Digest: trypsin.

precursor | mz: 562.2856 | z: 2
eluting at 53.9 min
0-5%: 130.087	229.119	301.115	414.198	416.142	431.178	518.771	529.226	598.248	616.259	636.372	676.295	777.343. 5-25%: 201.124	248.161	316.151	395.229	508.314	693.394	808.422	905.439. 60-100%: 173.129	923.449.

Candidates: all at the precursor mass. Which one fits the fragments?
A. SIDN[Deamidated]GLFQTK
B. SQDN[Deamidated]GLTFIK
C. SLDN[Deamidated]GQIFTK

SLDN[Deamidated]GQIFTK, option C. b and y ions matched in the spectrum: 9 for A, 3 for B and 12 for C.

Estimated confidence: 0.99
Ion assignments: y1-NH3 (130.09), a2 (173.13), b2 (201.12), internal LD (229.12), y2 (248.16), internal N[Deamidated]GQ (301.12), b3 (316.15), y3 (395.23), internal N[Deamidated]GQI (414.20), internal DN[Deamidated]GQ (416.14), b4 (431.18), y4 (508.31), y9^2+ (518.77), b6-H2O (598.25), b6 (616.26), y5 (636.37), y6 (693.39), y7 (808.42), y8-H2O (905.44), y8 (923.45)